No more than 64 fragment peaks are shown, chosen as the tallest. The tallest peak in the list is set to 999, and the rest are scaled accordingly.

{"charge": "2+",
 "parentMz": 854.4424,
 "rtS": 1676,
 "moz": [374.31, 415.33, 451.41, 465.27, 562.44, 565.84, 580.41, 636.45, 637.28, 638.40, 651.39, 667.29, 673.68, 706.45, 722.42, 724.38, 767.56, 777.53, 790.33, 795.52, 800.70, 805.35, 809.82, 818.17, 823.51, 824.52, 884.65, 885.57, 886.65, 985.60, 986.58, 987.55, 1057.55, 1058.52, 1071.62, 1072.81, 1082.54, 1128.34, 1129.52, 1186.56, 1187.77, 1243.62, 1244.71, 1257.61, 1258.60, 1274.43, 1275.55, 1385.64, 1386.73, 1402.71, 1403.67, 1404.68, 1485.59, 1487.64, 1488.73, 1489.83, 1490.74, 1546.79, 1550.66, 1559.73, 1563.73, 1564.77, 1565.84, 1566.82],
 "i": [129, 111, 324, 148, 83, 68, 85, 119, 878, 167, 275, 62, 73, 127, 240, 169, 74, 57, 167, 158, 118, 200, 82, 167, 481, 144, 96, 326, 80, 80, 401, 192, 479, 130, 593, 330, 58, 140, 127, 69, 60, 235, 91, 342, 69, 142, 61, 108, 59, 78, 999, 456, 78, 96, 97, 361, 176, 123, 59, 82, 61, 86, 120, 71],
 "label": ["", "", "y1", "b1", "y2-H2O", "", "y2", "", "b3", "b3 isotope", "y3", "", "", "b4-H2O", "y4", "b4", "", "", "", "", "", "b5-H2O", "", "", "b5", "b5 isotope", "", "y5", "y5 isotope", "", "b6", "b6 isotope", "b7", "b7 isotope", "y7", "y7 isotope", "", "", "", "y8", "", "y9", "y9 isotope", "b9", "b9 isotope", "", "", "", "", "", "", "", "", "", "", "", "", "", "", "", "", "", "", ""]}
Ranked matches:
1) [iTRAQ8plex]-C[Carbamidomethyl]GDSVYAAEK[iTRAQ8plex] [0.99]
Calculated mass: 1706.8759 Da; Error: -3.3 ppm; Protein match: Cysteine and glycine-rich protein 2 (Csrp2, Q62908); Neutral mass: 1706.870 Da

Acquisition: The sample analysed here came from Rattus rattus. Conditions of this sample: material: INS-1E insulinoma cells; strain: INS-1E. The protein sample was treated with trypsin for digestion. Instrument used: LTQ Orbitrap Velos. Fragmentation used: CID. Expect fragment mass errors of up to 0.5 m/z.